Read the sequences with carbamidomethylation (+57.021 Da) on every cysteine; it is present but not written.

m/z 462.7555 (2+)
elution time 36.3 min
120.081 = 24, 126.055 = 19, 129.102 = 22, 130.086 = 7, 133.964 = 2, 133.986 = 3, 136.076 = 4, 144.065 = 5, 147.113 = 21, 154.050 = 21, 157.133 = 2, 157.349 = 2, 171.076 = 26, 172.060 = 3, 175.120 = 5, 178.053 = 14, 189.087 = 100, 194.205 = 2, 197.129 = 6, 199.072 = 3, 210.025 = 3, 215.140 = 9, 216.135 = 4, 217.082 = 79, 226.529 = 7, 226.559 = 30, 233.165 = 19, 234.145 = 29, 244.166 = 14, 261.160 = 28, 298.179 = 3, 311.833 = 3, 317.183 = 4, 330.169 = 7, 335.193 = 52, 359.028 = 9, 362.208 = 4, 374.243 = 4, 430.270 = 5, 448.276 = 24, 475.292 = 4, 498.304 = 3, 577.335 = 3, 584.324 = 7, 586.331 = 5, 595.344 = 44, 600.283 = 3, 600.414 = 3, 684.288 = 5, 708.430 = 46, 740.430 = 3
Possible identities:
1) SEIFITSK	99%
Mods: none | Chemical formula: C42H69N9O14 | Precursor error: +0.1 ppm | Explained intensity: 73% | Backbone bonds with an ion: 6 of 7 | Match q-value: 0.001 | Source protein: Aldo/keto reductase (DAEQUDRAFT_765032, A0A165QVR4) | Residues: 69-76 | Measured neutral mass: 923.496 Da
Fragment ions: 120.081 (F immonium); 129.102 (y1-H2O); 130.086 (y1-NH3); 147.113 (y1); 189.087 (a2); 197.129 (int. IT-H2O); 199.072 (b2-H2O); 215.140 (int. IT); 216.135 (y2-H2O); 217.082 (b2); 233.165 (int. IF-CO); 234.145 (y2); 261.160 (int. IF); 298.179 (y5²⁺); 317.183 (y3-H2O); 330.169 (b3); 335.193 (y3); 362.208 (int. FIT); 374.243 (int. IFI); 430.270 (y4-H2O); 448.276 (y4); 475.292 (int. IFIT); 577.335 (y5-H2O); 595.344 (y5); 708.430 (y6)

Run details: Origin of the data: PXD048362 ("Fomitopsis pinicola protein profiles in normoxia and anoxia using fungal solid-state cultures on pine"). Taxon: Fomitopsis pinicola. Enzymatic digestion was performed using trypsin. Acquisition was done on Orbitrap Exploris 480.